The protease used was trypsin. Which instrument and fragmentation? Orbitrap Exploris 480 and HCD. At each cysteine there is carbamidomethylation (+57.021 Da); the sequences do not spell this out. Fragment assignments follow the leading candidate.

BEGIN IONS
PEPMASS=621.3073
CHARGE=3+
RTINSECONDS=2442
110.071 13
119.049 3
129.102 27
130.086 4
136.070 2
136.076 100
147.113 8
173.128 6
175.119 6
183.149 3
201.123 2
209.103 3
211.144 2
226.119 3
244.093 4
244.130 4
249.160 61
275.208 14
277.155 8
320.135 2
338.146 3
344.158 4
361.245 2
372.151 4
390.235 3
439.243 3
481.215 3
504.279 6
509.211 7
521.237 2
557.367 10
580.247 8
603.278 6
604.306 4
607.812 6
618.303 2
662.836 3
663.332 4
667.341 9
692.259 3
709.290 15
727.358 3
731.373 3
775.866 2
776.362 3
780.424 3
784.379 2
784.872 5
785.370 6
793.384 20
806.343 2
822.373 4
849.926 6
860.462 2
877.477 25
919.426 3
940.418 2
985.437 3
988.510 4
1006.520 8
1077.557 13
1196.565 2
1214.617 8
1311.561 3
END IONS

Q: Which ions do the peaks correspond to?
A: y1 +K = 147.113, y2 +K = 275.208, y3 +D = 390.235, y4 +N = 504.279, y5 +Y = 667.341, y6 +L = 780.424, y7 +P = 877.477, y7 2+ = 439.243, y8 +E = 1006.520, y9 +A = 1077.557, y10 +H = 1214.617, y10 2+ = 607.812, y13 2+ +NEQ = 793.384, y14 2+ +I = 849.926, b2 +YI = 277.155, b8 = 985.437, y1-H2O = 129.102, y1-NH3 = 130.086, y4-NH3 2+ = 244.130, y8-H2O = 988.510, y11-H2O 2+ = 662.836, y11-NH3 2+ = 663.332, y12-H2O 2+ = 727.358, y13-H2O 2+ = 784.379, y13-NH3 2+ = 784.872, a2 = 249.160, internal PL-CO = 183.149, internal HA = 209.103, internal PL = 211.144, internal NE = 244.093, internal HAE-H2O = 320.135, internal HAE = 338.146, internal NEQ = 372.151, internal NEQH = 509.211, internal YNDK = 521.237, internal PLYND = 603.278, internal PLYNDK = 731.373, imm. H = 110.071, imm. Y = 136.076, y13-NH3 2+ isotope = 785.370

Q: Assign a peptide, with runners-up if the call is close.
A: YINEQHAEPLYNDKK - very strong, 99%

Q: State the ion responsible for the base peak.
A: m/z 136.076 corresponds to imm. Y, i.e. the immonium ion of tyrosine.

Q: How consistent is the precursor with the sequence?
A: -0.3 ppm, based on a calculated m/z of 621.3075.

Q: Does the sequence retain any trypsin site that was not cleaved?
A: Total missed: 1 (after K14).